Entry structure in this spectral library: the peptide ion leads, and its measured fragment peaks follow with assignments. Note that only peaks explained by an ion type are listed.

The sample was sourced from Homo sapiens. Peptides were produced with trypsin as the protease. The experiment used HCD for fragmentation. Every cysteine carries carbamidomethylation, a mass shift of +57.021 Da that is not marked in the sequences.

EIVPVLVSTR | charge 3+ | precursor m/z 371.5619
158.093	9	y1-NH3
175.120	33	y1
215.140	24	a2
225.124	8	b2-H2O
243.135	19	b2
279.175	5	y5-H2O²⁺
296.198	12	int VPV
310.214	8	int IVP
324.192	14	b3-H2O
342.204	9	b3
345.189	28	y3-H2O
363.200	31	y3
386.244	7	y7²⁺
439.258	12	b4
444.258	27	y4-H2O
462.269	93	y4
557.343	27	y5-H2O
575.354	100	y5
656.411	6	y6-H2O
674.423	21	y6
Confidence: 0.99

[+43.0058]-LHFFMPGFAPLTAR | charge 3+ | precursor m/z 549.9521
110.071	4	Imm-H
120.081	55	Imm-F
155.081	6	int PG
175.119	7	y1
183.149	6	int PL-CO
211.144	4	int PL
279.173	36	y5²⁺
302.150	4	int PGF
314.692	3	y6²⁺
347.203	12	y3
360.170	9	b5²⁺
373.187	3	int PGFA
408.696	4	b6²⁺
423.209	2	b3-H2O
437.206	8	b7²⁺
460.287	15	y4
465.263	5	y9²⁺
540.312	4	y5-NH3
557.340	100	y5
628.377	28	y6
691.338	5	a5
719.333	38	b5
775.446	13	y7
832.468	11	y8
873.407	28	b7
929.521	11	y9
992.478	3	a8
1020.475	8	b8
1091.512	4	b9
Confidence: 0.99